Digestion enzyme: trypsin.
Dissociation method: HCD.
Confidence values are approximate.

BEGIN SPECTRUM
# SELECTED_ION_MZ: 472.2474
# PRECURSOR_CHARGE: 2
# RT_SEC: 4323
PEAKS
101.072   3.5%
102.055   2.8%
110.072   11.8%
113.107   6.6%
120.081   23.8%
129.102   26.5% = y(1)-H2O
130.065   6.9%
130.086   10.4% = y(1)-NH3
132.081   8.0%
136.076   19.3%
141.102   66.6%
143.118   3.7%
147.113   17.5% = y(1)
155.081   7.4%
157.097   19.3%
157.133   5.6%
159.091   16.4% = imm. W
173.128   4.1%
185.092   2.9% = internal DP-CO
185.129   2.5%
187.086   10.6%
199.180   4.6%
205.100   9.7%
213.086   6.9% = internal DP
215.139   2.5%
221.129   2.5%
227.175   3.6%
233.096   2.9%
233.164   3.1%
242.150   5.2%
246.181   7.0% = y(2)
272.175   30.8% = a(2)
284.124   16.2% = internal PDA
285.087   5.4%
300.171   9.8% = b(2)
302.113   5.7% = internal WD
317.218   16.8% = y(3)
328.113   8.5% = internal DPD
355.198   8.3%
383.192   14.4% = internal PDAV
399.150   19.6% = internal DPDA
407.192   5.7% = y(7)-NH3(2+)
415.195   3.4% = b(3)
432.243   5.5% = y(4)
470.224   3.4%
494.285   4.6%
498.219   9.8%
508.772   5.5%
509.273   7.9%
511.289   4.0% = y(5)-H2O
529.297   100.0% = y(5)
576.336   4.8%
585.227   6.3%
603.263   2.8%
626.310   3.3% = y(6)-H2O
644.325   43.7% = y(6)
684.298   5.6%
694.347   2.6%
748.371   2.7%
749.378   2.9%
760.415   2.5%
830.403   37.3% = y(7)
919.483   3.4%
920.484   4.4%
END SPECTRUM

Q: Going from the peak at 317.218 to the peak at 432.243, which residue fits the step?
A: The interval measures 115.025 and matches aspartate (D), residue mass 115.027.

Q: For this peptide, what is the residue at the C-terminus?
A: It is lysine (K).

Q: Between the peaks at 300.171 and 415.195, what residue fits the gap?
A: The gap equals 115.024 and corresponds to aspartate (D), which has a residue mass of 115.027.

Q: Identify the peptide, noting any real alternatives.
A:
- IWDPDAVK, confident